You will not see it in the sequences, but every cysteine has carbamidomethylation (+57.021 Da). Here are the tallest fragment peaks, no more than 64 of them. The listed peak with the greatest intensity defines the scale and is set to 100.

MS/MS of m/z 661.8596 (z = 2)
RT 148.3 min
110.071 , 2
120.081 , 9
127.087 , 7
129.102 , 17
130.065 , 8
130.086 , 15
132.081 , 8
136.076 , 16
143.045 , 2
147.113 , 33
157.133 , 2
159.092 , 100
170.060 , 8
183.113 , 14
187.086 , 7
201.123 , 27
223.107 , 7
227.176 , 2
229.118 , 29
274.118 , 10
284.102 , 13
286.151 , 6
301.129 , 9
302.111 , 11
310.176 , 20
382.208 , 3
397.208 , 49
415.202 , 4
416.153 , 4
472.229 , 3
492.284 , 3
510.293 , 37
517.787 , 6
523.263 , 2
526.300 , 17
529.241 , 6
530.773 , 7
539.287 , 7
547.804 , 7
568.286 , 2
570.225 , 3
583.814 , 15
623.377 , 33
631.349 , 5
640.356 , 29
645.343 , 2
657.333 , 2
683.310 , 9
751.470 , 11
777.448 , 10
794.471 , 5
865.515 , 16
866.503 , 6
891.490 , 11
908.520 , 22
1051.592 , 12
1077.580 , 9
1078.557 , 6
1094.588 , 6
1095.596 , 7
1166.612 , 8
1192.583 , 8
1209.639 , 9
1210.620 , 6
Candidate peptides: {"(carb)-IDWNKILSYK": 0.80, "IDWNK(carb)ILSYK": 0.15}
Same sequence; the site is what is uncertain.
Neutral mass: 1321.705 Da
Interpreted peaks, assuming the first:
110.071 , 2 [?]
120.081 , 9 [?]
127.087 , 7 [?]
129.102 , 17 [a1]
130.065 , 8 [?]
130.086 , 15 [y1-NH3]
132.081 , 8 [?]
136.076 , 16 [imm Y]
143.045 , 2 [?]
147.113 , 33 [y1]
157.133 , 2 [?]
159.092 , 100 [imm W]
170.060 , 8 [?]
183.113 , 14 [int LS-H2O]
187.086 , 7 [?]
201.123 , 27 [int LS]
223.107 , 7 [?]
227.176 , 2 [int IL]
229.118 , 29 [?]
274.118 , 10 [int DW-CO]
284.102 , 13 [?]
286.151 , 6 [?]
301.129 , 9 [int WN]
302.111 , 11 [int DW]
310.176 , 20 [y2]
382.208 , 3 [?]
397.208 , 49 [y3]
415.202 , 4 [?]
416.153 , 4 [int DWN]
472.229 , 3 [?]
492.284 , 3 [y4-H2O]
510.293 , 37 [y4]
517.787 , 6 [y8-NH3 2+]
523.263 , 2 [?]
526.300 , 17 [y8 2+]
529.241 , 6 [?]
530.773 , 7 [?]
539.287 , 7 [?]
547.804 , 7 [?]
568.286 , 2 [?]
570.225 , 3 [?]
583.814 , 15 [y9 2+]
623.377 , 33 [y5]
631.349 , 5 [?]
640.356 , 29 [?]
645.343 , 2 [?]
657.333 , 2 [?]
683.310 , 9 [b5-NH3]
751.470 , 11 [y6]
777.448 , 10 [?]
794.471 , 5 [?]
865.515 , 16 [y7]
866.503 , 6 [?]
891.490 , 11 [?]
908.520 , 22 [?]
1051.592 , 12 [y8]
1077.580 , 9 [?]
1078.557 , 6 [?]
1094.588 , 6 [?]
1095.596 , 7 [?]
1166.612 , 8 [y9]
1192.583 , 8 [?]
1209.639 , 9 [?]
1210.620 , 6 [?]

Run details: This one is from Homo sapiens. Digested with trypsin. Fragmented using HCD.